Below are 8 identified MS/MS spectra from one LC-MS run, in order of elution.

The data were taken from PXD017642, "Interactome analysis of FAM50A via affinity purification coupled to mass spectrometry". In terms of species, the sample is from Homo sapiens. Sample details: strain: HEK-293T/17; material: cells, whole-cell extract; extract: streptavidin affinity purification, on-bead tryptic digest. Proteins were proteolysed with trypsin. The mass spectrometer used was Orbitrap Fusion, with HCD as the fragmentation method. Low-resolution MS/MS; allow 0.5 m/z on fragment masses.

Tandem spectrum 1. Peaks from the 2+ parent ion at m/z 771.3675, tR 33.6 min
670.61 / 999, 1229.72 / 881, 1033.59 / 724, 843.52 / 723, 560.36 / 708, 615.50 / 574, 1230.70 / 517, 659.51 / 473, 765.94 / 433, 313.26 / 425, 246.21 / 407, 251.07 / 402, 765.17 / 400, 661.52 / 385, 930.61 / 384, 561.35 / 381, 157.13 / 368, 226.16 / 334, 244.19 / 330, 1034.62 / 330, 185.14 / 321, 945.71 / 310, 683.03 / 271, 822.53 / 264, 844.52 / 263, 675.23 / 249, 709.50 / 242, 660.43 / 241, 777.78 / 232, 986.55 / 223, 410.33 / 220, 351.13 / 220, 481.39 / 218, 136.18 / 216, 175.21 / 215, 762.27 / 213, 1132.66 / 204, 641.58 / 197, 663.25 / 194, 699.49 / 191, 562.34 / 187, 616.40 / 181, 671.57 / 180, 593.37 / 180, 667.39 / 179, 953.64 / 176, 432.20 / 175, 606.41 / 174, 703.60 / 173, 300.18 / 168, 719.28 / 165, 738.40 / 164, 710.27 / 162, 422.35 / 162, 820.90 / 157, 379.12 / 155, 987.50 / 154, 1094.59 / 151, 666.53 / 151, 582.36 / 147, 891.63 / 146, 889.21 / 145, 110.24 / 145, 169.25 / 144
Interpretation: SPQPVCSPAGSEGTPK [good, 90%]
Annotated peaks:
670.61 / 999 (?), 1229.72 / 881 (y13+), 1033.59 / 724 (y11+), 843.52 / 723 (y9+), 560.36 / 708 (?), 615.50 / 574 (y13++), 1230.70 / 517 (y13+ isotope), 659.51 / 473 (?), 765.94 / 433 (?), 313.26 / 425 (b3+), 246.21 / 407 (?), 251.07 / 402 (?), 765.17 / 400 (?), 661.52 / 385 (?), 930.61 / 384 (y10+), 561.35 / 381 (?), 157.13 / 368 (a2+), 226.16 / 334 (y2-H2O+), 244.19 / 330 (y2+), 1034.62 / 330 (y11+ isotope), 185.14 / 321 (b2+), 945.71 / 310 (?), 683.03 / 271 (?), 822.53 / 264 (?), 844.52 / 263 (y9+ isotope), 675.23 / 249 (?), 709.50 / 242 (?), 660.43 / 241 (?), 777.78 / 232 (?), 986.55 / 223 (?), 410.33 / 220 (b4+), 351.13 / 220 (?), 481.39 / 218 (a5+), 136.18 / 216 (?), 175.21 / 215 (?), 762.27 / 213 (precursor-H2O++), 1132.66 / 204 (y12+), 641.58 / 197 (?), 663.25 / 194 (?), 699.49 / 191 (b7+), 562.34 / 187 (?), 616.40 / 181 (?), 671.57 / 180 (?), 593.37 / 180 (?), 667.39 / 179 (?), 953.64 / 176 (?), 432.20 / 175 (?), 606.41 / 174 (?), 703.60 / 173 (?), 300.18 / 168 (?), 719.28 / 165 (?), 738.40 / 164 (?), 710.27 / 162 (?), 422.35 / 162 (y9++), 820.90 / 157 (?), 379.12 / 155 (?), 987.50 / 154 (?), 1094.59 / 151 (?), 666.53 / 151 (?), 582.36 / 147 (?), 891.63 / 146 (?), 889.21 / 145 (?), 110.24 / 145 (?), 169.25 / 144 (?)

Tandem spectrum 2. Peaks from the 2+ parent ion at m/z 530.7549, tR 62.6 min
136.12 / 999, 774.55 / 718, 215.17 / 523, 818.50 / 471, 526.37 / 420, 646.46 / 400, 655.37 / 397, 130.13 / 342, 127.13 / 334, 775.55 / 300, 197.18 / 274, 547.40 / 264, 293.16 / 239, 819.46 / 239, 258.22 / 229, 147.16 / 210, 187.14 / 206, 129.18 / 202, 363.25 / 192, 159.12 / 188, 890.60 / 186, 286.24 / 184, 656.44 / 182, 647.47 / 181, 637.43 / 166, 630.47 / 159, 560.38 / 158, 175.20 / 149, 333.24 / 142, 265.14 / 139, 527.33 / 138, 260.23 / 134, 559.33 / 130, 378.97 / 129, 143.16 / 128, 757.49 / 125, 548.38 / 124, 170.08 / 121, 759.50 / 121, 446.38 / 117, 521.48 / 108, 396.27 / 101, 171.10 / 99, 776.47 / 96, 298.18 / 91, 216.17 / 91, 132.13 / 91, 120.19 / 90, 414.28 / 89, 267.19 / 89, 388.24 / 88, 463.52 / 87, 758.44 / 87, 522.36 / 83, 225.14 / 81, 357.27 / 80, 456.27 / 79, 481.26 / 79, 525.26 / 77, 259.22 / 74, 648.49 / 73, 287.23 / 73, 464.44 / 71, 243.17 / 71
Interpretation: ELYEYCIK [good, 90%]
Annotated peaks:
136.12 / 999 (immonium Y), 774.55 / 718 (?), 215.17 / 523 (a2+), 818.50 / 471 (y6+), 526.37 / 420 (y4+), 646.46 / 400 (?), 655.37 / 397 (y5+), 130.13 / 342 (y1-NH3+), 127.13 / 334 (?), 775.55 / 300 (?), 197.18 / 274 (?), 547.40 / 264 (?), 293.16 / 239 (?), 819.46 / 239 (y6+ isotope), 258.22 / 229 (?), 147.16 / 210 (y1+), 187.14 / 206 (?), 129.18 / 202 (y1-H2O+), 363.25 / 192 (y3+), 159.12 / 188 (?), 890.60 / 186 (?), 286.24 / 184 (?), 656.44 / 182 (y5+ isotope), 647.47 / 181 (?), 637.43 / 166 (?), 630.47 / 159 (?), 560.38 / 158 (?), 175.20 / 149 (?), 333.24 / 142 (?), 265.14 / 139 (?), 527.33 / 138 (y4+ isotope), 260.23 / 134 (y2+), 559.33 / 130 (?), 378.97 / 129 (?), 143.16 / 128 (?), 757.49 / 125 (?), 548.38 / 124 (?), 170.08 / 121 (?), 759.50 / 121 (?), 446.38 / 117 (?), 521.48 / 108 (?), 396.27 / 101 (?), 171.10 / 99 (?), 776.47 / 96 (?), 298.18 / 91 (?), 216.17 / 91 (?), 132.13 / 91 (?), 120.19 / 90 (?), 414.28 / 89 (?), 267.19 / 89 (?), 388.24 / 88 (b3-H2O+), 463.52 / 87 (?), 758.44 / 87 (?), 522.36 / 83 (?), 225.14 / 81 (b2-H2O+), 357.27 / 80 (?), 456.27 / 79 (?), 481.26 / 79 (?), 525.26 / 77 (?), 259.22 / 74 (?), 648.49 / 73 (?), 287.23 / 73 (?), 464.44 / 71 (?), 243.17 / 71 (b2+)

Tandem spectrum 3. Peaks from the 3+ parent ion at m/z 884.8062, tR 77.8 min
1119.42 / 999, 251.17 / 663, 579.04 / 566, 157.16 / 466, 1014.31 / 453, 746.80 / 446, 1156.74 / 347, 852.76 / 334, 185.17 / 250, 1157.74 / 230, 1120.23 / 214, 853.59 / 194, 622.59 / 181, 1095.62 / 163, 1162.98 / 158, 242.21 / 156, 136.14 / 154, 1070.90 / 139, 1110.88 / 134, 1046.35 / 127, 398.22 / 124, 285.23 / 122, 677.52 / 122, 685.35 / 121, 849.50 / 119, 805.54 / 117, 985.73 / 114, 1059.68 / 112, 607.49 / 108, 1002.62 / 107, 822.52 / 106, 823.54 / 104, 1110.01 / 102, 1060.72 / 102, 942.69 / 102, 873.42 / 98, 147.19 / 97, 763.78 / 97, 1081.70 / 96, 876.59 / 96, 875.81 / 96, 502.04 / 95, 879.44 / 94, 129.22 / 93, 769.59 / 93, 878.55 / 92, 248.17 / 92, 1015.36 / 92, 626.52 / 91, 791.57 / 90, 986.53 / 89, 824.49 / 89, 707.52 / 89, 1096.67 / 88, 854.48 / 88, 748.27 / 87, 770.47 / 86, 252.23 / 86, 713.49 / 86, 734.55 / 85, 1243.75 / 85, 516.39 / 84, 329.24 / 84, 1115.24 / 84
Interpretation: AIGSSPLGSGEGLLGLSPGPNGHSHLLK [firm, 99%]
Theoretical neutral mass: 2651.4031 Da
Bonds covered: 15 of 27
Annotated peaks:
1119.42 / 999 (y23++), 251.17 / 663 (?), 579.04 / 566 (y11++), 157.16 / 466 (a2+), 1014.31 / 453 (y21++), 746.80 / 446 (y23+++), 1156.74 / 347 (y11+), 852.76 / 334 (?), 185.17 / 250 (b2+), 1157.74 / 230 (y11+ isotope), 1120.23 / 214 (?), 853.59 / 194 (?), 622.59 / 181 (y12++ or y19-H2O+++), 1095.62 / 163 (?), 1162.98 / 158 (y24++), 242.21 / 156 (b3+), 136.14 / 154 (?), 1070.90 / 139 (y22++), 1110.88 / 134 (?), 1046.35 / 127 (?), 398.22 / 124 (b5-H2O+), 285.23 / 122 (?), 677.52 / 122 (?), 685.35 / 121 (?), 849.50 / 119 (?), 805.54 / 117 (?), 985.73 / 114 (y20++), 1059.68 / 112 (y10+), 607.49 / 108 (?), 1002.62 / 107 (y9+), 822.52 / 106 (?), 823.54 / 104 (?), 1110.01 / 102 (?), 1060.72 / 102 (?), 942.69 / 102 (?), 873.42 / 98 (?), 147.19 / 97 (y1+), 763.78 / 97 (?), 1081.70 / 96 (?), 876.59 / 96 (?), 875.81 / 96 (?), 502.04 / 95 (y9++), 879.44 / 94 (?), 129.22 / 93 (y1-H2O+), 769.59 / 93 (?), 878.55 / 92 (?), 248.17 / 92 (?), 1015.36 / 92 (?), 626.52 / 91 (b7+), 791.57 / 90 (y7+), 986.53 / 89 (?), 824.49 / 89 (?), 707.52 / 89 (y14++), 1096.67 / 88 (?), 854.48 / 88 (?), 748.27 / 87 (?), 770.47 / 86 (?), 252.23 / 86 (?), 713.49 / 86 (?), 734.55 / 85 (y6+), 1243.75 / 85 (y12+), 516.39 / 84 (?), 329.24 / 84 (b4+), 1115.24 / 84 (?)

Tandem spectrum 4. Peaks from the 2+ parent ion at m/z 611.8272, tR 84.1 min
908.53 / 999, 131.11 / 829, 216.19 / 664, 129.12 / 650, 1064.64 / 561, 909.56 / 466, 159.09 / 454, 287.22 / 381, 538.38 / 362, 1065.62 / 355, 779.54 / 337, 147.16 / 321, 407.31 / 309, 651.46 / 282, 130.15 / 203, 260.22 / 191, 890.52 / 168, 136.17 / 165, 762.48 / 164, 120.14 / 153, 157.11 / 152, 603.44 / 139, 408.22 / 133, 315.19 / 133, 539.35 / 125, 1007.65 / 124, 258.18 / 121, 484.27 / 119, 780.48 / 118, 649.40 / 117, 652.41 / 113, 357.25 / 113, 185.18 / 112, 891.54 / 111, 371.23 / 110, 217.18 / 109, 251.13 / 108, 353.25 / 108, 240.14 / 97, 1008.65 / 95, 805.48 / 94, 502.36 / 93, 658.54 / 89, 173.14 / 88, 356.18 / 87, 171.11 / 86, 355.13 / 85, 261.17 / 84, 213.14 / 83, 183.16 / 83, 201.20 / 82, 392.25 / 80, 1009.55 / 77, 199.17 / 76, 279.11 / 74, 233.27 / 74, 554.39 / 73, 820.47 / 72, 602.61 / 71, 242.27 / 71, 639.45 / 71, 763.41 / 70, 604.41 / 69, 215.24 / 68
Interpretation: SAGVEQLMFIK [firm, 99%]
Theoretical neutral mass: 1221.6427 Da
Bonds covered: 9 of 10
Annotated peaks:
908.53 / 999 (y7+), 131.11 / 829 (a2+), 216.19 / 664 (b3+), 129.12 / 650 (y1-H2O+), 1064.64 / 561 (y9+), 909.56 / 466 (y7+ isotope), 159.09 / 454 (b2+), 287.22 / 381 (a4+), 538.38 / 362 (y4+), 1065.62 / 355 (y9+ isotope), 779.54 / 337 (y6+), 147.16 / 321 (y1+), 407.31 / 309 (y3+), 651.46 / 282 (y5+), 130.15 / 203 (?), 260.22 / 191 (y2+), 890.52 / 168 (y7-H2O+), 136.17 / 165 (?), 762.48 / 164 (y6-NH3+), 120.14 / 153 (immonium F), 157.11 / 152 (?), 603.44 / 139 (?), 408.22 / 133 (?), 315.19 / 133 (b4+), 539.35 / 125 (y4+ isotope), 1007.65 / 124 (y8+), 258.18 / 121 (?), 484.27 / 119 (?), 780.48 / 118 (y6+ isotope), 649.40 / 117 (?), 652.41 / 113 (y5+ isotope), 357.25 / 113 (?), 185.18 / 112 (?), 891.54 / 111 (?), 371.23 / 110 (?), 217.18 / 109 (?), 251.13 / 108 (?), 353.25 / 108 (?), 240.14 / 97 (?), 1008.65 / 95 (y8+ isotope), 805.48 / 94 (?), 502.36 / 93 (?), 658.54 / 89 (?), 173.14 / 88 (?), 356.18 / 87 (?), 171.11 / 86 (?), 355.13 / 85 (?), 261.17 / 84 (?), 213.14 / 83 (?), 183.16 / 83 (?), 201.20 / 82 (?), 392.25 / 80 (?), 1009.55 / 77 (?), 199.17 / 76 (b3-NH3+), 279.11 / 74 (?), 233.27 / 74 (?), 554.39 / 73 (b6-H2O+), 820.47 / 72 (?), 602.61 / 71 (?), 242.27 / 71 (y2-H2O+), 639.45 / 71 (?), 763.41 / 70 (y6-NH3+ isotope), 604.41 / 69 (?), 215.24 / 68 (?)

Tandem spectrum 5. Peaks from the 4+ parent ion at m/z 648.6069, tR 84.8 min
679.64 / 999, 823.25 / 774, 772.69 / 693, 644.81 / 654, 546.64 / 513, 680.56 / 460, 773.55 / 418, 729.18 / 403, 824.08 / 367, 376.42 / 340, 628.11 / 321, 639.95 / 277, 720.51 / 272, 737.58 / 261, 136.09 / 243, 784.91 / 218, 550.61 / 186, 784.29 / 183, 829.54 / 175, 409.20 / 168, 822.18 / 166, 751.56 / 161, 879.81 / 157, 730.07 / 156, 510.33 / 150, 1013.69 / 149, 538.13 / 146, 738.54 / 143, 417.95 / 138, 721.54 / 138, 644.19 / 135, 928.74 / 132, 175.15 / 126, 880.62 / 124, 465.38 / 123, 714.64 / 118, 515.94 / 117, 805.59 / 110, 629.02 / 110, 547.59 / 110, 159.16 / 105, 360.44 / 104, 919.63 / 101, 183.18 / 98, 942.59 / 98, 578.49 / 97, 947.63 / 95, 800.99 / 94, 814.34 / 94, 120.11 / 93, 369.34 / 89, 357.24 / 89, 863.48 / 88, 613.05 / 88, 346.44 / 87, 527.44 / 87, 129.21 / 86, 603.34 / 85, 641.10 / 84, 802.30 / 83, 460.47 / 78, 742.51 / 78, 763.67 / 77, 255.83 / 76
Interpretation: QLERPLPLTSVCYPQDLPRPLR [good, 90%]
Annotated peaks:
679.64 / 999 (y11++), 823.25 / 774 (y14++), 772.69 / 693 (y13++), 644.81 / 654 (?), 546.64 / 513 (y9++), 680.56 / 460 (?), 773.55 / 418 (?), 729.18 / 403 (y12++), 824.08 / 367 (?), 376.42 / 340 (y6++), 628.11 / 321 (y10++), 639.95 / 277 (?), 720.51 / 272 (?), 737.58 / 261 (b6+), 136.09 / 243 (immonium Y), 784.91 / 218 (?), 550.61 / 186 (?), 784.29 / 183 (y20+++), 829.54 / 175 (?), 409.20 / 168 (?), 822.18 / 166 (?), 751.56 / 161 (y6+), 879.81 / 157 (y15++), 730.07 / 156 (?), 510.33 / 150 (b4-NH3+), 1013.69 / 149 (?), 538.13 / 146 (?), 738.54 / 143 (b6+ isotope), 417.95 / 138 (b7++), 721.54 / 138 (?), 644.19 / 135 (precursor-H2O++++), 928.74 / 132 (?), 175.15 / 126 (y1+), 880.62 / 124 (?), 465.38 / 123 (?), 714.64 / 118 (?), 515.94 / 117 (?), 805.59 / 110 (?), 629.02 / 110 (?), 547.59 / 110 (?), 159.16 / 105 (?), 360.44 / 104 (?), 919.63 / 101 (?), 183.18 / 98 (?), 942.59 / 98 (?), 578.49 / 97 (?), 947.63 / 95 (b8+), 800.99 / 94 (?), 814.34 / 94 (?), 120.11 / 93 (?), 369.34 / 89 (b6++), 357.24 / 89 (?), 863.48 / 88 (b15++), 613.05 / 88 (?), 346.44 / 87 (?), 527.44 / 87 (b4+), 129.21 / 86 (?), 603.34 / 85 (?), 641.10 / 84 (?), 802.30 / 83 (?), 460.47 / 78 (?), 742.51 / 78 (?), 763.67 / 77 (y13-H2O++), 255.83 / 76 (?)

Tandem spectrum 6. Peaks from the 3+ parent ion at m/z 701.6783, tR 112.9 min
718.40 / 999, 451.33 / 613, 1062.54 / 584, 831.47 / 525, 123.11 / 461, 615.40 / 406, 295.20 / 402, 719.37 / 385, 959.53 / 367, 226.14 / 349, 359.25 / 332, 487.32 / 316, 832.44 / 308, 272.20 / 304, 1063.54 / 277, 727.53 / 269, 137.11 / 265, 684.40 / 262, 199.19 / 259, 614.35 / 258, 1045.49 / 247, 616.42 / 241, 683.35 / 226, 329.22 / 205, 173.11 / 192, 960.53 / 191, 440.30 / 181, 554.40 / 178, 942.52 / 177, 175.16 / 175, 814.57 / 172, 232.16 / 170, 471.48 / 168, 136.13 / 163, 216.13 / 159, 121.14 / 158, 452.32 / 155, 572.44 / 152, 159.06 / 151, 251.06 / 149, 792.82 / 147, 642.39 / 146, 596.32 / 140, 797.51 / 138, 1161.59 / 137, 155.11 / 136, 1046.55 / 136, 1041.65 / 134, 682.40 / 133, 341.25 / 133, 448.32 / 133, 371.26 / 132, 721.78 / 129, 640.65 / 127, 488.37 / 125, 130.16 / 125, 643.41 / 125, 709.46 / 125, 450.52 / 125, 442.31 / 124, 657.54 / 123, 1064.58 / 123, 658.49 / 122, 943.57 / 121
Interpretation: ATALQEISQVCQLCQQSPR [good, 90%]
Annotated peaks:
718.40 / 999 (y6+), 451.33 / 613 (?), 1062.54 / 584 (y9+), 831.47 / 525 (y7+), 123.11 / 461 (?), 615.40 / 406 (y5+), 295.20 / 402 (?), 719.37 / 385 (y6+ isotope), 959.53 / 367 (y8+), 226.14 / 349 (b3-H2O+), 359.25 / 332 (y3+), 487.32 / 316 (y4+), 832.44 / 308 (y7+ isotope), 272.20 / 304 (y2+), 1063.54 / 277 (y9+ isotope), 727.53 / 269 (b7+), 137.11 / 265 (?), 684.40 / 262 (b13-H2O++), 199.19 / 259 (?), 614.35 / 258 (b6+), 1045.49 / 247 (y9-NH3+), 616.42 / 241 (?), 683.35 / 226 (?), 329.22 / 205 (a4+), 173.11 / 192 (b2+), 960.53 / 191 (y8+ isotope), 440.30 / 181 (?), 554.40 / 178 (?), 942.52 / 177 (b9+), 175.16 / 175 (y1+), 814.57 / 172 (b8+), 232.16 / 170 (?), 471.48 / 168 (?), 136.13 / 163 (?), 216.13 / 159 (a3+), 121.14 / 158 (?), 452.32 / 155 (?), 572.44 / 152 (?), 159.06 / 151 (?), 251.06 / 149 (?), 792.82 / 147 (?), 642.39 / 146 (?), 596.32 / 140 (b6-H2O+), 797.51 / 138 (?), 1161.59 / 137 (y10+), 155.11 / 136 (b2-H2O+), 1046.55 / 136 (y9-NH3+ isotope), 1041.65 / 134 (b10+), 682.40 / 133 (?), 341.25 / 133 (y3-H2O+), 448.32 / 133 (?), 371.26 / 132 (?), 721.78 / 129 (?), 640.65 / 127 (?), 488.37 / 125 (y4+ isotope), 130.16 / 125 (?), 643.41 / 125 (?), 709.46 / 125 (b7-H2O+), 450.52 / 125 (?), 442.31 / 124 (?), 657.54 / 123 (?), 1064.58 / 123 (?), 658.49 / 122 (?), 943.57 / 121 (b9+ isotope)

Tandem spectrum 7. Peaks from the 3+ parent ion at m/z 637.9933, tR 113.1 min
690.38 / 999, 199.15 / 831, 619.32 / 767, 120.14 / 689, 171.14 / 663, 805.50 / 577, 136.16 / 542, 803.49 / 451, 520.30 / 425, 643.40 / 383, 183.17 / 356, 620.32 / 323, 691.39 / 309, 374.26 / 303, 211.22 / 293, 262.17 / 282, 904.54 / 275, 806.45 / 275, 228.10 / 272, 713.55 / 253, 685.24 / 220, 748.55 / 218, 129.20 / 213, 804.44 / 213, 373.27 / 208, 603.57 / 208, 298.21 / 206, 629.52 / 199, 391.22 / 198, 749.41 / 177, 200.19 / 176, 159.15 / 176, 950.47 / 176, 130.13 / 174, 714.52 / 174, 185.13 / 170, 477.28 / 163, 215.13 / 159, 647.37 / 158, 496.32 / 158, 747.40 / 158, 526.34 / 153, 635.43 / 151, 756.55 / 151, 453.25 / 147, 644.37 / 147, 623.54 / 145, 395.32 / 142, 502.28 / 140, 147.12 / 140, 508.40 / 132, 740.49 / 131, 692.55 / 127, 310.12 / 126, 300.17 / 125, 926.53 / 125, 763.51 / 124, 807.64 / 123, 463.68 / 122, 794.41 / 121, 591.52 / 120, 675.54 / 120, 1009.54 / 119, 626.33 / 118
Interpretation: VVVPIYCTSFLAVEEDK [good, 90%]
Annotated peaks:
690.38 / 999 (y6+), 199.15 / 831 (b2+), 619.32 / 767 (y5+), 120.14 / 689 (immonium F), 171.14 / 663 (a2+), 805.50 / 577 (?), 136.16 / 542 (immonium Y), 803.49 / 451 (y7+), 520.30 / 425 (y4+), 643.40 / 383 (?), 183.17 / 356 (?), 620.32 / 323 (y5+ isotope), 691.39 / 309 (y6+ isotope), 374.26 / 303 (?), 211.22 / 293 (?), 262.17 / 282 (y2+), 904.54 / 275 (?), 806.45 / 275 (?), 228.10 / 272 (?), 713.55 / 253 (?), 685.24 / 220 (?), 748.55 / 218 (?), 129.20 / 213 (?), 804.44 / 213 (y7+ isotope), 373.27 / 208 (?), 603.57 / 208 (?), 298.21 / 206 (b3+), 629.52 / 199 (?), 391.22 / 198 (y3+), 749.41 / 177 (?), 200.19 / 176 (?), 159.15 / 176 (?), 950.47 / 176 (y8+), 130.13 / 174 (?), 714.52 / 174 (?), 185.13 / 170 (?), 477.28 / 163 (?), 215.13 / 159 (?), 647.37 / 158 (b12++), 496.32 / 158 (?), 747.40 / 158 (?), 526.34 / 153 (?), 635.43 / 151 (?), 756.55 / 151 (?), 453.25 / 147 (?), 644.37 / 147 (?), 623.54 / 145 (?), 395.32 / 142 (b4+), 502.28 / 140 (y4-H2O+), 147.12 / 140 (y1+), 508.40 / 132 (b5+), 740.49 / 131 (?), 692.55 / 127 (?), 310.12 / 126 (?), 300.17 / 125 (?), 926.53 / 125 (?), 763.51 / 124 (?), 807.64 / 123 (?), 463.68 / 122 (?), 794.41 / 121 (?), 591.52 / 120 (?), 675.54 / 120 (?), 1009.54 / 119 (?), 626.33 / 118 (?)

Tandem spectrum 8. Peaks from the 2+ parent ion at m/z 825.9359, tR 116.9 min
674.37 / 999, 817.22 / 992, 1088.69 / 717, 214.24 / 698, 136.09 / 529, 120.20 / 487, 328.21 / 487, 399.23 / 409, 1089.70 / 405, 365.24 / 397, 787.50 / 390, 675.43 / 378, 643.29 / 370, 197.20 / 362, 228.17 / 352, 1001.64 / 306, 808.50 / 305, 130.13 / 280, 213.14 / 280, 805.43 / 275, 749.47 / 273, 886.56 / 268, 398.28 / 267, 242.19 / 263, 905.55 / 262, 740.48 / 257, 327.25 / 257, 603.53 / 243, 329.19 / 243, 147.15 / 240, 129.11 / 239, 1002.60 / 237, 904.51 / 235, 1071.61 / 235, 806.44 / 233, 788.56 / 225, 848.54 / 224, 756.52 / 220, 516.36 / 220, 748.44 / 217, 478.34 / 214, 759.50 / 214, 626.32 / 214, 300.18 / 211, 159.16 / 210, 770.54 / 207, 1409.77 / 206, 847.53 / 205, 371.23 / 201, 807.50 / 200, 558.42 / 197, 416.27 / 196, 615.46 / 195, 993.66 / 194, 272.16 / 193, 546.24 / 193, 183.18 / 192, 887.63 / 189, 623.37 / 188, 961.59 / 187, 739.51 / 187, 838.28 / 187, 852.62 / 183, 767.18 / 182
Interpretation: QICAFSDVLPVLSMK [good, 90%]
Annotated peaks:
674.37 / 999 (y6+), 817.22 / 992 (precursor-H2O++), 1088.69 / 717 (y10+), 214.24 / 698 (a2+), 136.09 / 529 (?), 120.20 / 487 (immonium F), 328.21 / 487 (b3-NH3+), 399.23 / 409 (b4-NH3+), 1089.70 / 405 (y10+ isotope), 365.24 / 397 (y3+), 787.50 / 390 (y7+), 675.43 / 378 (y6+ isotope), 643.29 / 370 (?), 197.20 / 362 (?), 228.17 / 352 (?), 1001.64 / 306 (y9+), 808.50 / 305 (?), 130.13 / 280 (y1-NH3+), 213.14 / 280 (?), 805.43 / 275 (?), 749.47 / 273 (?), 886.56 / 268 (y8+), 398.28 / 267 (b4-H2O+), 242.19 / 263 (b2+), 905.55 / 262 (?), 740.48 / 257 (?), 327.25 / 257 (b3-H2O+), 603.53 / 243 (?), 329.19 / 243 (?), 147.15 / 240 (y1+), 129.11 / 239 (y1-H2O+), 1002.60 / 237 (y9+ isotope), 904.51 / 235 (?), 1071.61 / 235 (y10-NH3+), 806.44 / 233 (?), 788.56 / 225 (y7+ isotope), 848.54 / 224 (?), 756.52 / 220 (?), 516.36 / 220 (?), 748.44 / 217 (?), 478.34 / 214 (y4+), 759.50 / 214 (?), 626.32 / 214 (?), 300.18 / 211 (?), 159.16 / 210 (?), 770.54 / 207 (?), 1409.77 / 206 (y13+), 847.53 / 205 (?), 371.23 / 201 (?), 807.50 / 200 (?), 558.42 / 197 (?), 416.27 / 196 (b4+), 615.46 / 195 (?), 993.66 / 194 (?), 272.16 / 193 (?), 546.24 / 193 (b5-NH3+), 183.18 / 192 (?), 887.63 / 189 (y8+ isotope), 623.37 / 188 (?), 961.59 / 187 (?), 739.51 / 187 (?), 838.28 / 187 (?), 852.62 / 183 (?), 767.18 / 182 (?)